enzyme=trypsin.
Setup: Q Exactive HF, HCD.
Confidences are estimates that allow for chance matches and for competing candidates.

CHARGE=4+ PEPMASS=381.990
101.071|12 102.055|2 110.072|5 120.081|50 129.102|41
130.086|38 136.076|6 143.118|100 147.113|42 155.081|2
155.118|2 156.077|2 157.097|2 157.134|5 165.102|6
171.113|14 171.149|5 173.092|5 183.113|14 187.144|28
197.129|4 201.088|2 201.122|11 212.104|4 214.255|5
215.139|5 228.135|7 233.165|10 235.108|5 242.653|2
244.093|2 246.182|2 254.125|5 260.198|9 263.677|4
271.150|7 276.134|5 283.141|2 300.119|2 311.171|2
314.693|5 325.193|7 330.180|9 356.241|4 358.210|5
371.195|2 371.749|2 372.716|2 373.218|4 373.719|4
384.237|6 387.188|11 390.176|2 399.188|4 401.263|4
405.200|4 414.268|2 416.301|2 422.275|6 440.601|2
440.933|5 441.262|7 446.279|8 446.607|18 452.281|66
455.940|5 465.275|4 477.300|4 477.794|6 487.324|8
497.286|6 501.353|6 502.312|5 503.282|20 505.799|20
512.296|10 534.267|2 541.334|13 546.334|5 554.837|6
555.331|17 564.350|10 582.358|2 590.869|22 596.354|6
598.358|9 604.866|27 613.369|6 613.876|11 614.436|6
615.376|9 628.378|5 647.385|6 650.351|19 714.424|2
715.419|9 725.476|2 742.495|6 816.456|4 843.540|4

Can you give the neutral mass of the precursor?
The m/z less the proton mass (1.00728), all multiplied by 4, is 1523.931 Da.

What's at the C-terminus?
K, that is, lysine.

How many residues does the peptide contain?
It has 13 residues.

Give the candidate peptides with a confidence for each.
GLNRIQTQIRVVK
Estimated confidence: 0.99

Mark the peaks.
101.071 (imm. Q), 129.102 (y1-H2O), 130.086 (y1-NH3), 143.118 (a2), 147.113 (y1), 171.113 (b2), 246.182 (y2), 371.749 (y6++), 384.237 (int LNR), 414.268 (y10+++), 422.275 (y7++), 441.262 (b4), 452.281 (y11+++), 477.300 (y8-H2O++), 477.794 (y8-NH3++), 501.353 (y4), 512.296 (int NRIQ), 614.436 (y5), 742.495 (y6), 843.540 (y7)